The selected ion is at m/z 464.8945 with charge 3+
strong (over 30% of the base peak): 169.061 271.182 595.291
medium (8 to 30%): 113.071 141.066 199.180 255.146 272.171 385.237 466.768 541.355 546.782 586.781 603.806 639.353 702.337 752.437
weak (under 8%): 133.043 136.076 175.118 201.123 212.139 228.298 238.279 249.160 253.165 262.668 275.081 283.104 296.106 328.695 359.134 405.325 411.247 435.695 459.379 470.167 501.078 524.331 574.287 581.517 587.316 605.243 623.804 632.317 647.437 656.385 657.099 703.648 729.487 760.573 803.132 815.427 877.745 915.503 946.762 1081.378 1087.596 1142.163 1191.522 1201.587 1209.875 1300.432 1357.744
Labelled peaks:
* 175.118 = y1
* 272.171 = y2
* 541.355 = y4
* 271.182 = y4^2+
* 656.385 = y5
* 328.695 = y5^2+
* 385.237 = y6^2+
* 466.768 = y7^2+
* 546.782 = y8^2+
* 603.806 = y9^2+
* 632.317 = y10^2+
* 255.146 = y2-NH3
* 411.247 = y3-NH3
* 524.331 = y4-NH3
* 262.668 = y4-NH3^2+
* 639.353 = y5-NH3
* 752.437 = y6-NH3
* 915.503 = y7-NH3
* 595.291 = y9-NH3^2+
* 623.804 = y10-NH3^2+
* 169.061 = b2-H2O
* 283.104 = b3-H2O
* 275.081 = int(NC(cam))
* 133.043 = imm(C(cam))
* 136.076 = imm(Y)
Proposed peptide: (ac)-SGNC(cam)YLDIRPR (secure, 99%)
Mods: acetylation on the N-terminus and carbamidomethylation on C4
Explained intensity: 62%
Cleavages seen: 9 of 10
From protein: Fibrillin-1 (FBN1, P35555)
Position in protein: 1531-1541
Species: Homo sapiens
Observed mass: 1391.662 Da
Order not shown by the fragments: I8-R9

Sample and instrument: The sample is from Homo sapiens. The sample: clinical group: histologically normal; time: adult; material: ovary; extract: SDS-PAGE gel protein fractionation; method: gel fractionation, LTQ Orbitrap Elite; fraction: 01. The proteins had been digested by trypsin. Fragmentation: HCD.